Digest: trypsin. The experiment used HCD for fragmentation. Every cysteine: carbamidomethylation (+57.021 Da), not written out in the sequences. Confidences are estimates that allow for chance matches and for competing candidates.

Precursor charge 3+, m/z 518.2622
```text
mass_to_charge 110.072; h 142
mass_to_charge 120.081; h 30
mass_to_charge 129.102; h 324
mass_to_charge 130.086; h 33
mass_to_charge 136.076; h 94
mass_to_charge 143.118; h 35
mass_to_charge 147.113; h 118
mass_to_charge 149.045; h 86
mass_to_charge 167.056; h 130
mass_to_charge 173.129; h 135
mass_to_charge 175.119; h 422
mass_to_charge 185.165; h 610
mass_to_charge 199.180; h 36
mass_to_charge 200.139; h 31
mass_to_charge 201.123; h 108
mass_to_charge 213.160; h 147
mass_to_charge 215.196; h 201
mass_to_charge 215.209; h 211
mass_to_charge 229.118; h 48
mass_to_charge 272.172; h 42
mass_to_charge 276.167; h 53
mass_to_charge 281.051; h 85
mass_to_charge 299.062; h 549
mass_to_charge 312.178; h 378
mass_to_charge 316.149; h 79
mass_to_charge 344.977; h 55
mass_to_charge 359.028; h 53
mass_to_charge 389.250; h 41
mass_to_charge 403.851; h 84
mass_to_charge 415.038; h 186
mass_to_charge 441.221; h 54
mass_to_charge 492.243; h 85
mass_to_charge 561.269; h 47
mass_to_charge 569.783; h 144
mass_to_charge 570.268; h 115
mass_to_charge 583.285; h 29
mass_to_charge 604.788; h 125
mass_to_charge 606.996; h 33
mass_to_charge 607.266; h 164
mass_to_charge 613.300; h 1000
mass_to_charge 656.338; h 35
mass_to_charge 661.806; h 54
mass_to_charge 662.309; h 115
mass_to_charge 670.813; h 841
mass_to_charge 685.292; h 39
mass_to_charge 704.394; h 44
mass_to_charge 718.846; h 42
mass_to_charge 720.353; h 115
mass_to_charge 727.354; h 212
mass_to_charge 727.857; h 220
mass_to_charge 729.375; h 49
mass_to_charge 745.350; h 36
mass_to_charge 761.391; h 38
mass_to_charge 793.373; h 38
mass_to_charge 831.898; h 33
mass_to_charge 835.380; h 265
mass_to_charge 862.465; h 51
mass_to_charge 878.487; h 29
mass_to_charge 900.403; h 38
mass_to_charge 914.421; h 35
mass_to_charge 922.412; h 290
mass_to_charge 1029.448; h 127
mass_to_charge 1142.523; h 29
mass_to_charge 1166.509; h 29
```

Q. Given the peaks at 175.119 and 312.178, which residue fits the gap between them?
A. The two peaks differ by 137.059; this matches histidine (H), residue mass 137.059.

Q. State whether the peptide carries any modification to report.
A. None.

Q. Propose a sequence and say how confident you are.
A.
- VLDSPSRLDEEHR: firm

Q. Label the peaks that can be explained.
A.
- y1 +R, 175.119
- y2 +H, 312.178
- y3 +E, 441.221
- y4 +E, 570.268
- y5 +D, 685.292
- y9++, 569.783
- y10++ +S, 613.300
- y11++ +D, 670.813
- y12++ +L, 727.354
- b2 +VL, 213.160
- y9-NH3++, 561.269
- y10-NH3++, 604.788
- y11-H2O++, 661.806
- y12-NH3++, 718.846
- a2, 185.165
- LD-CO internal, 201.123
- LD internal, 229.118
- LDS internal, 316.149
- imm. H, 110.072
- y12++ isotope, 727.857

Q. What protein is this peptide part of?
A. Dystrobrevin beta (DTNB, O60941, Homo sapiens), residues 391 to 403.

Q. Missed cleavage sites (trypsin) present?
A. Yes, 1: after R7.

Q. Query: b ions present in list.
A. b2.

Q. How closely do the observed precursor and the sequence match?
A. The m/z calculates to 518.2620, so the error is +0.4 ppm.